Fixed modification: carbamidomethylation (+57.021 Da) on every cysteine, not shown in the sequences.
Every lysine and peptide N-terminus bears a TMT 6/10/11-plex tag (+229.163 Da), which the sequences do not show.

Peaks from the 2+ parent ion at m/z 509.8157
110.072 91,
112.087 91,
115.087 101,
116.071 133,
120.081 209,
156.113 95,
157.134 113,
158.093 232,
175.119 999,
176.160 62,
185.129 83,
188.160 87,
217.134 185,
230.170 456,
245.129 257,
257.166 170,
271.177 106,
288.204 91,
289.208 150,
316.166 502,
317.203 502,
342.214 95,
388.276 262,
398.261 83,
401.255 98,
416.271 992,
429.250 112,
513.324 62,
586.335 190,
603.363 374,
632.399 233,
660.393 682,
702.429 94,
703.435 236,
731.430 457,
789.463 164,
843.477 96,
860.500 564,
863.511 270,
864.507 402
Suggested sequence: SVPFAIR, probability 99%
PTMs: only the fixed ones
Monoisotopic mass: 1017.6174 Da
Precursor mass error: -0.5 ppm
Matched intensity: 77%
Bond coverage: 6 of 6
Source protein: SAM50-like protein CG7639 (CG7639, Q9V784)
Protein's organism: Drosophila melanogaster
Precursor neutral mass: 1017.617 Da
Peak identities:
112.087 → imm R-17
120.081 → imm F
157.134 → AI-28 internal
158.093 → y1-17
175.119 → y1
185.129 → AI internal
217.134 → PF-28 internal
230.170 → whole tag
245.129 → PF internal
271.177 → y2-17
288.204 → y2
289.208 → a1
316.166 → PFA internal
317.203 → b1
342.214 → y3-17
388.276 → a2
398.261 → b2-18
416.271 → b2
429.250 → PFAI internal
513.324 → b3
586.335 → y5-17
603.363 → y5
632.399 → a4
660.393 → b4
702.429 → y6
703.435 → a5
731.430 → b5

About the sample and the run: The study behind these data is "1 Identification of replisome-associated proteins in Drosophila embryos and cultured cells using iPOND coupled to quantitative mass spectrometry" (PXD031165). This sample is of Drosophila melanogaster origin. Recorded for this sample: extract: iPOND streptavidin pull-down of EdU-labelled nascent chromatin; multiplexed conditions: EdU pulse and thymidine chase replicates. Proteolysis was carried out with trypsin. The method of fragmentation was HCD.